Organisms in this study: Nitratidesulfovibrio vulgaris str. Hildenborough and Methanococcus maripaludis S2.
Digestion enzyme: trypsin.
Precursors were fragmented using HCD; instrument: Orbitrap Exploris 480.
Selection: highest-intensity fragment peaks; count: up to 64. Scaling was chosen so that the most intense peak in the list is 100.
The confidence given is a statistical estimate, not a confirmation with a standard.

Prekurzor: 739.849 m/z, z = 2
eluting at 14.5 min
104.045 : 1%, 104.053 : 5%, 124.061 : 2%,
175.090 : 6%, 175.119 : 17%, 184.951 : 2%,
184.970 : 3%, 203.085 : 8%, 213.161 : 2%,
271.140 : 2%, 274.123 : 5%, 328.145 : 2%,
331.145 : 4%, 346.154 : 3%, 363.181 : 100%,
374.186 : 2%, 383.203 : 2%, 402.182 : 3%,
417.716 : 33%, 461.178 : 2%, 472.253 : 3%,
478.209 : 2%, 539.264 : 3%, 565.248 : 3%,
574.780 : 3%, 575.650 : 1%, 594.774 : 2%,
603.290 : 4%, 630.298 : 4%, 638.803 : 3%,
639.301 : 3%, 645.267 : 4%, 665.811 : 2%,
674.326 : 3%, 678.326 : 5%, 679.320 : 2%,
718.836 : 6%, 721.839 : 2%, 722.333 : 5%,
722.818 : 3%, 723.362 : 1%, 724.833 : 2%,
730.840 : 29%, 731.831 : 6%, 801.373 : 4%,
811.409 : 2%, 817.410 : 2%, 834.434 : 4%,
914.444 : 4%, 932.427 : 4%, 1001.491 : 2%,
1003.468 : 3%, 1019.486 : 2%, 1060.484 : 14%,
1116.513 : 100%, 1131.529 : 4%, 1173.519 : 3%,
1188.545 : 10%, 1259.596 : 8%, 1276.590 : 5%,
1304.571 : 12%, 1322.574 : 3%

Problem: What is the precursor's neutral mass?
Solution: 1477.683 Da; that is (m/z − 1.00728) times 2.

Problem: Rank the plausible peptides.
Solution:
1. MAAGAGADRISDGMR | 0.99

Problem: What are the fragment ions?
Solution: y1 +R at 175.119 | y3 +GM at 363.181 | y4 +D at 478.209 | y6 +IS at 678.326 | y7 +R at 834.434 | y7++ at 417.716 | y10++ +GAD at 539.264 | y11++ +A at 574.780 | y12++ +G at 603.290 | y13++ +A at 638.803 | y14++ +A at 674.326 | b2 +MA at 203.085 | b3 +A at 274.123 | b4 +G at 331.145 | b5 +A at 402.182 | b8 +GAD at 645.267 | b9 +R at 801.373 | b10 +I at 914.444 | b11 +S at 1001.491 | b12 +D at 1116.513 | b14 +GM at 1304.571 | y3-NH3 at 346.154 | y4-NH3 at 461.178 | y8-NH3 at 932.427 | y9-NH3 at 1003.468 | y10-NH3 at 1060.484 | y11-NH3 at 1131.529 | y12-NH3 at 1188.545 | y12-NH3++ at 594.774 | y13-NH3 at 1259.596 | y13-NH3++ at 630.298 | y14-NH3++ at 665.811 | a2 at 175.090 | a5 at 374.186 | prec-H2O++ at 730.840 | internal AAGA at 271.140 | internal DRIS at 472.253 | immonium M at 104.053 | y13++ iso1 at 639.301

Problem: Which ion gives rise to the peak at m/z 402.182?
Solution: m/z 402.182 is b5: the first 5 residues (MAAGA), charge 1+.

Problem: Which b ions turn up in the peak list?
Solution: b2, b3, b4, b5, b8, b9, b10, b11, b12 and b14.